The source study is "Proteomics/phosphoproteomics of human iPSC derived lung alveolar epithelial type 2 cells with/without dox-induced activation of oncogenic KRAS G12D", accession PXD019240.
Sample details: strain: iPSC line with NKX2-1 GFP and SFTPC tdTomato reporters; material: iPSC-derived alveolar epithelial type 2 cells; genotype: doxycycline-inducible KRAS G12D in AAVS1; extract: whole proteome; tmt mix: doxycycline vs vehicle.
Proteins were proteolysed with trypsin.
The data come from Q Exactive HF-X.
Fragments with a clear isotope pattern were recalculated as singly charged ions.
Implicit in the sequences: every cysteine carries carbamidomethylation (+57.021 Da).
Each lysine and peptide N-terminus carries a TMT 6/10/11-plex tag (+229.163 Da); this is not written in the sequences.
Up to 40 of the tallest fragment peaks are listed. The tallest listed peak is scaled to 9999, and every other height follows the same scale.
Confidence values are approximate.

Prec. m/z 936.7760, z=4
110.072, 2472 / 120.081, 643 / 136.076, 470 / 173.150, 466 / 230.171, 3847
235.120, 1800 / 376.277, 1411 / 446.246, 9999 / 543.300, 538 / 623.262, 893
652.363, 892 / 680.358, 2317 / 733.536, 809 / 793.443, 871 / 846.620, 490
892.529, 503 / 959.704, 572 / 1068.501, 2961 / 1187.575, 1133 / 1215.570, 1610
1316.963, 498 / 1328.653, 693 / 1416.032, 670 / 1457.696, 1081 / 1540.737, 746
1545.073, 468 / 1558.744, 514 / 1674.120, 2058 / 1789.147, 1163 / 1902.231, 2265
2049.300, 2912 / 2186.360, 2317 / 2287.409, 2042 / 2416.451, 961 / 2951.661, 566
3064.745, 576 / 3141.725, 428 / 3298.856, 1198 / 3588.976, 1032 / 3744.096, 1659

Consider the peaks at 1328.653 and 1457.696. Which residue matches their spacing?
With a residue mass of 129.043, glutamate (E) matches the gap of 129.043.

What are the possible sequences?
- TDPHLCDFLETHFLDEEVKLIKK - 99%

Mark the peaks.
376.277  y1
733.536  y2
846.620  y3
959.704  y4
1316.963  y5
1416.032  y6
1545.073  y7
1674.120  y8
1789.147  y9
1902.231  y10
2049.300  y11
2186.360  y12
2287.409  y13
2416.451  y14
2951.661  y18
3064.745  y19
3298.856  y21
446.246  b2
543.300  b3
680.358  b4
793.443  b5
1068.501  b7
1215.570  b8
1328.653  b9
1457.696  b10
1558.744  b11
1540.737  b11-H2O
652.363  a4
1187.575  a8
3744.096  precursor
235.120  int. PH
623.262  int. PHLCD
110.072  imm H
120.081  imm F
230.171  whole tag